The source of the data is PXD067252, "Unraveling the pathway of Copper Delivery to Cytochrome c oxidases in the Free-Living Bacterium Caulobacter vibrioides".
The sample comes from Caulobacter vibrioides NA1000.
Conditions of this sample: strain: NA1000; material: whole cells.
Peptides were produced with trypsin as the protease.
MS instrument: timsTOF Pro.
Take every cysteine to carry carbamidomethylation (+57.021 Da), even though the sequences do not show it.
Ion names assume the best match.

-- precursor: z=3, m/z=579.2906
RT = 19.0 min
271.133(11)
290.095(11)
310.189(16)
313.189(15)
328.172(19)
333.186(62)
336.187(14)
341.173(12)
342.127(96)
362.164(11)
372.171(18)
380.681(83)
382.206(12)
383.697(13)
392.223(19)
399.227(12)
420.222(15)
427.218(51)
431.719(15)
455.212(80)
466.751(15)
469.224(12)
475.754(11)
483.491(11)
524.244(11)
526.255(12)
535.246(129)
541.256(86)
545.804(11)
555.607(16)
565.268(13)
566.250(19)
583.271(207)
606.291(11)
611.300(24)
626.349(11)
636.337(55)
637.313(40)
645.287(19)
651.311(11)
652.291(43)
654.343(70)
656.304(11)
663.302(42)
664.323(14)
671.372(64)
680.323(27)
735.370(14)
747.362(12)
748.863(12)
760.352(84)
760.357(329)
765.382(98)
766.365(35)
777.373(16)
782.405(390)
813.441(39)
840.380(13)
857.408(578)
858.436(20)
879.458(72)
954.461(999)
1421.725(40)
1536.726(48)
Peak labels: b5++ 271.133, int(SDS) 290.095, y3 333.186, int(PED) 342.127, y7-NH3++ 372.171, y7++ 380.681, int(QPPP) 420.222, b8-NH3++ 431.719, int(PEDI) 455.212, y9-NH3++ 469.224, y5 535.246, b5 541.256, y15+++ 555.607, int(PEDIQ) 583.271, a6 626.349, b6-H2O 636.337, b6-NH3 637.313, y6-H2O 645.287, b6 654.343, y6 663.302, int(PEDIQP) 680.323, y7 760.357, b7-NH3 765.382, b7 782.405, y8-NH3 840.380, y8 857.408, b8 879.458, y9 954.461, y14 1536.726
Putative peptide: AKPEDIQPPPQSDSAR, almost certain
Formula: C73H118N22O27 | Monoisotopic mass: 1734.8537 Da | Mass error: -2.1 ppm | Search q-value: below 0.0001 | Protein: Poly(3-hydroxyalkanoate) polymerase (CCNA_01444, A0A0H3C9D4) | Location: 42-57 | Species: Caulobacter vibrioides | Residues whose order the peaks leave open: P3-D5, S12-D13, S14-R16